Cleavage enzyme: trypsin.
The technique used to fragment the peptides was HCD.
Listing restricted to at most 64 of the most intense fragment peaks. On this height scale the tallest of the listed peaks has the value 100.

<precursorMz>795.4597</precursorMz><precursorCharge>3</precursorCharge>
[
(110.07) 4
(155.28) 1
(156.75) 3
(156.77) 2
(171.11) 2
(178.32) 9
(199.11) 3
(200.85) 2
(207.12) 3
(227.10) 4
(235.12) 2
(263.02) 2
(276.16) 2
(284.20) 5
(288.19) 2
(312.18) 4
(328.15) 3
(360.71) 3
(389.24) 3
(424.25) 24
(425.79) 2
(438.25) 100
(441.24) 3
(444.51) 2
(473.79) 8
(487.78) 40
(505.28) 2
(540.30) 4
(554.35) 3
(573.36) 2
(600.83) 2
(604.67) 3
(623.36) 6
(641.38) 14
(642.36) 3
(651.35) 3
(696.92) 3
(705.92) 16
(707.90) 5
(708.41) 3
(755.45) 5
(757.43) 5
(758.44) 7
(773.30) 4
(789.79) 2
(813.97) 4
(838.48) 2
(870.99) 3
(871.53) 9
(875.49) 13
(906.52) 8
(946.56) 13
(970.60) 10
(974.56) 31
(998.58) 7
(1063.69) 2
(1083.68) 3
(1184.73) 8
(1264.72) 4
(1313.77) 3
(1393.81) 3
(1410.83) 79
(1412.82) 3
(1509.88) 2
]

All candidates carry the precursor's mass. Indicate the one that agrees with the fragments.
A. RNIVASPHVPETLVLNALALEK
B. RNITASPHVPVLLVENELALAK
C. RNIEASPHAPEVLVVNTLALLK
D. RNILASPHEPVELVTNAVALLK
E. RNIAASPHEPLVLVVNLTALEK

Pick A, RNIVASPHVPETLVLNALALEK. b and y ions matched in the spectrum: 27 for A, 4 for B, 1 for C, 0 for D and 3 for E.

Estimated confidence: 99%
Peak annotations: 110.07 is immonium H, 171.11 is internal VA, 199.11 is internal PE-CO, 227.10 is internal PE, 235.12 is internal PH, 276.16 is y2, 284.20 is internal IVA, 312.18 is b6-H2O²⁺, 328.15 is internal PET, 360.71 is b7-H2O²⁺, 389.24 is y3, 438.25 is b8²⁺, 441.24 is internal PETL, 487.78 is b9²⁺, 540.30 is internal PETLV, 554.35 is b5, 573.36 is y5, 600.83 is b11²⁺, 623.36 is b6-H2O, 641.38 is b6, 642.36 is b12-H2O²⁺, 651.35 is b12²⁺, 696.92 is y13-H2O²⁺, 705.92 is y13²⁺, 707.90 is b13²⁺, 755.45 is y14²⁺, 757.43 is b14²⁺, 758.44 is y7, 789.79 is prec-NH3³⁺, 813.97 is b15²⁺, 870.99 is b16²⁺, 871.53 is y8, 875.49 is b8, 906.52 is b17²⁺, 946.56 is a9, 970.60 is y9, 974.56 is b9, 998.58 is b19²⁺, 1083.68 is y10, 1184.73 is y11, 1313.77 is y12, 1393.81 is y13-NH3, 1410.83 is y13, 1509.88 is y14